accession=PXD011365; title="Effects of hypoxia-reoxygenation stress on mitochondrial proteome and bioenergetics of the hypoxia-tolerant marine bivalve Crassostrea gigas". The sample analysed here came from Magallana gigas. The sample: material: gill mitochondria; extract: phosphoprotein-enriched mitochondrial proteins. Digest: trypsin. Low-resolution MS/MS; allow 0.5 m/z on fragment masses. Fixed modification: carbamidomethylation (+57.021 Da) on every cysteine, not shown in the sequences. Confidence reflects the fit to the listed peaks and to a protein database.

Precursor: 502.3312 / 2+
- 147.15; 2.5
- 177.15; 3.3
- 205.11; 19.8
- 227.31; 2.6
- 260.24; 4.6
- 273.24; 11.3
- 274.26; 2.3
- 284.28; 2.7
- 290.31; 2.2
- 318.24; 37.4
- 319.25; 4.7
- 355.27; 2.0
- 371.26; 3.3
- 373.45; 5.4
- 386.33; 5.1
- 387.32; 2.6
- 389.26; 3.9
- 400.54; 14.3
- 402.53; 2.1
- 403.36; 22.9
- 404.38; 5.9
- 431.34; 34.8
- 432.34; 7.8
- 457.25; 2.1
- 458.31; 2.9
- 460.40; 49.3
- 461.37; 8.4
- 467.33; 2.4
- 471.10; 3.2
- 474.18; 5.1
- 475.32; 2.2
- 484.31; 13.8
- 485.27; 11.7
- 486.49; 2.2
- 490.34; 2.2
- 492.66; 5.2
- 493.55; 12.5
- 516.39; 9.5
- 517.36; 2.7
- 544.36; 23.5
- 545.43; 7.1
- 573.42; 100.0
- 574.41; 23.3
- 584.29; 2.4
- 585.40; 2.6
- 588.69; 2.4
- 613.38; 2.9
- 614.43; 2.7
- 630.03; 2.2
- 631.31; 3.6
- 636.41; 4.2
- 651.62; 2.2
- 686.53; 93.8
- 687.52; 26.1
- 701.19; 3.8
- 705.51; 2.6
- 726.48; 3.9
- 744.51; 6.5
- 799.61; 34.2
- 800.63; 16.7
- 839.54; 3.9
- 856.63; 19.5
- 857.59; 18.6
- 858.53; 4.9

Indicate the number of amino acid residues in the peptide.
Its length is 9 residues.

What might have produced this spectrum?
FGLLISLLK
Posterior probability: 99%

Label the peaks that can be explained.
147.15: y1, 177.15: a2, 205.11: b2, 260.24: y2, 290.31: a3, 318.24: b3, 355.27: y3-H2O, 373.45: y3, 400.54: y7++, 431.34: b4, 432.34: b4 iso1, 460.40: y4, 461.37: y4 iso1, 493.55: precursor-H2O++, 516.39: a5, 544.36: b5, 545.43: b5 iso1, 573.42: y5, 574.41: y5 iso1, 613.38: b6-H2O, 686.53: y6, 687.52: y6 iso1, 726.48: b7-H2O, 744.51: b7, 799.61: y7, 800.63: y7 iso1, 856.63: y8, 857.59: b8, 858.53: b8 iso1

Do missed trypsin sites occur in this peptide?
No, none.